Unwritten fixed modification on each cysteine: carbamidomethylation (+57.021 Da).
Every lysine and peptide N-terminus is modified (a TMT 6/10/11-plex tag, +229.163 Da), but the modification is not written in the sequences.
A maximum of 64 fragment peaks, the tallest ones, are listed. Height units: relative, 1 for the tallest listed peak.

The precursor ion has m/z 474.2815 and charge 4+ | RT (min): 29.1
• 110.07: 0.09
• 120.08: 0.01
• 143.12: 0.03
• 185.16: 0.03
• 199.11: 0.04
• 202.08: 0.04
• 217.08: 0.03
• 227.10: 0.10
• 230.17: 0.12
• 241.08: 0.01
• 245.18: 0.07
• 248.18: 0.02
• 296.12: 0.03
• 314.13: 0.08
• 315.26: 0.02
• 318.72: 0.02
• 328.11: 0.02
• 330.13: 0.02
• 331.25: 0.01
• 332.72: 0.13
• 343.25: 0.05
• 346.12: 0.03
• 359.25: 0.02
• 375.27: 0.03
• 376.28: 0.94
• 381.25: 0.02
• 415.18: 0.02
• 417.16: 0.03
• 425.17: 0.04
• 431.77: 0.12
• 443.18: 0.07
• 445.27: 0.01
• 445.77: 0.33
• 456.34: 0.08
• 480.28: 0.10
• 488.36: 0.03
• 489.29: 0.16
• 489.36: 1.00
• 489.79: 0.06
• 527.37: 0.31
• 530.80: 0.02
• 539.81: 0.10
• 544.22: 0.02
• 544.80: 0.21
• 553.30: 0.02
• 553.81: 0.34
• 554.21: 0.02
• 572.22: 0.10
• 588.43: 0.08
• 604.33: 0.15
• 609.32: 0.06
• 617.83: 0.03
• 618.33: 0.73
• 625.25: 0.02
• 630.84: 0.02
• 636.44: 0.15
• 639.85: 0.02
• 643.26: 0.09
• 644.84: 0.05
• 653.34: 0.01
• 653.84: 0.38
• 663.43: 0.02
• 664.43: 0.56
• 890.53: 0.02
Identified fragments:
* 110.07 = immonium H
* 199.11 = int PE-CO
* 217.08 = int ES
* 227.10 = int PE
* 230.17 = whole tag
* 245.18 = y2^2
* 296.12 = int PES-H2O
* 314.13 = int PES
* 315.26 = a1
* 328.11 = int ESE-H2O
* 330.13 = int EEA
* 332.72 = b4^2
* 343.25 = b1
* 346.12 = int ESE
* 359.25 = y1-NH3
* 376.28 = y1
* 381.25 = b5^2
* 417.16 = int SEEA
* 443.18 = int PESE
* 445.77 = b6^2
* 456.34 = b2
* 480.28 = b7-H2O^2
* 489.36 = y2
* 527.37 = b3
* 544.80 = b8-H2O^2
* 553.81 = b8^2
* 572.22 = int PESEE
* 588.43 = y3
* 609.32 = b9-H2O^2
* 618.33 = b9^2
* 636.44 = a4
* 643.26 = int PESEEA
* 644.84 = b10-H2O^2
* 653.84 = b10^2
* 664.43 = b4
* 890.53 = b6
Hits:
1. LIAHPESEEAVLK | 99%
Monoisotopic mass: 1893.0977 Da
Explained intensity: 85%
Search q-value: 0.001
Order not fixed by the main ion series: S7-E8

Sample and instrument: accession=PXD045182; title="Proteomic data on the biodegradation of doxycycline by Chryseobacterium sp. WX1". Sample: Chryseobacterium sp. P567. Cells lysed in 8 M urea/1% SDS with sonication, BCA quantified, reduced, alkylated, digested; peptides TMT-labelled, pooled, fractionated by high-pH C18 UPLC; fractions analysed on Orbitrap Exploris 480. The proteins had been digested by trypsin. These are HCD spectra acquired on Orbitrap Exploris 480.